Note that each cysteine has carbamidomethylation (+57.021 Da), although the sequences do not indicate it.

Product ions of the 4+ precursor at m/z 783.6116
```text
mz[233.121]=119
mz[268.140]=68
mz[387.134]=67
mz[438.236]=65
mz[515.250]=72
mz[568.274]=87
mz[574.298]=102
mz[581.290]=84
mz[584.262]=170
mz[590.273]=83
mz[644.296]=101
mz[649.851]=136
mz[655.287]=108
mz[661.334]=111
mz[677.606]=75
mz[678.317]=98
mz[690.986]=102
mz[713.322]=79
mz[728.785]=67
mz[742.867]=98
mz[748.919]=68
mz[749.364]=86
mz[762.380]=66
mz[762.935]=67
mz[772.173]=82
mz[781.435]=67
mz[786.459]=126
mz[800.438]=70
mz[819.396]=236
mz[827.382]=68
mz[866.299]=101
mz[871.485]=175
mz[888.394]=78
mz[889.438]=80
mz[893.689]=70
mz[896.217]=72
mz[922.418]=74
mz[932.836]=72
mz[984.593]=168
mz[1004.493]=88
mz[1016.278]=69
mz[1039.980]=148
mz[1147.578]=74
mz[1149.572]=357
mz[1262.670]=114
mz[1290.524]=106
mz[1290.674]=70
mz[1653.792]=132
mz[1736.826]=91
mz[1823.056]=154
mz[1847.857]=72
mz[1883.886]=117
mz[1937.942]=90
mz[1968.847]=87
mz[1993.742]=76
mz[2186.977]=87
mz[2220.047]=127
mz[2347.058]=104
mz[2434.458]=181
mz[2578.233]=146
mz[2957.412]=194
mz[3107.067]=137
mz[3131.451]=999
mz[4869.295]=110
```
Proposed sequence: CSPHLVLSALTSDN(-17.03)HGATYAFSGTHYWR
Confidence in the match: 30%
Precursor neutral mass: 3130.417 Da
Explained peaks: 3131.45 is p, 819.40 is y(6), 584.26 is y(15)+++, 1039.98 is b(20)++, 644.30 is y(10)++, 888.39 is y(7)-H2O, 827.38 is y(14)++, 762.38 is y(5)

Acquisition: The origin of the sample is Homo sapiens. Protease used: trypsin. MS used: maXis.